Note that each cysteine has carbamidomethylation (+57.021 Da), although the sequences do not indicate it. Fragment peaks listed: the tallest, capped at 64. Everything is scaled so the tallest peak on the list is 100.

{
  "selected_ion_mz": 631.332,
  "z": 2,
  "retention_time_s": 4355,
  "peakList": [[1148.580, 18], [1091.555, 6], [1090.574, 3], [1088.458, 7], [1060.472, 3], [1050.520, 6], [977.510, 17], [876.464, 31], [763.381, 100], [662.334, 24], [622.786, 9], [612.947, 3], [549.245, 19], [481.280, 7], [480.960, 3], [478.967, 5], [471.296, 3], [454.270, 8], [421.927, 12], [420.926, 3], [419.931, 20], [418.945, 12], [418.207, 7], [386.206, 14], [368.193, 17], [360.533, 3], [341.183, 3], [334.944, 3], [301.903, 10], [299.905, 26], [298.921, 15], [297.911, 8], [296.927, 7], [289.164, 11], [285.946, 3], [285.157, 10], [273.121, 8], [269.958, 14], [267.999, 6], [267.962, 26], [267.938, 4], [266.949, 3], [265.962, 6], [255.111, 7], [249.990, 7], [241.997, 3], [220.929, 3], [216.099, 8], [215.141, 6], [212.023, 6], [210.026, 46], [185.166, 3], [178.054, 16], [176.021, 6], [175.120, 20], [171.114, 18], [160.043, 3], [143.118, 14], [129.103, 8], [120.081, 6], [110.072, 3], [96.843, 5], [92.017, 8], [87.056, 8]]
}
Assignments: y1 +R at 175.120; y3 +GG at 289.164; y4 +E at 418.207; y5 +M at 549.245; y6 +I at 662.334; y7 +T at 763.381; y8 +I at 876.464; y9 +T at 977.510; y10 +N at 1091.555; y11 +G at 1148.580; b2 +IG at 171.114; b3 +N at 285.157; b4 +T at 386.206; b4-18 at 368.193; b5-18 at 481.280; a2 at 143.118; int(TI) at 215.141; int(NT) at 216.099; int(GNT-18) at 255.111; int(GNT) at 273.121; imm(N) at 87.056
Top hit: IGNTITIMEGGR
Estimated probability: 99%
Modifications: none
Intensity explained: 51%
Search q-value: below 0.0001
Precursor neutral mass: 1260.649 Da
Order not shown by the fragments: none

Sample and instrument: Digestion enzyme: trypsin. Run on Q Exactive.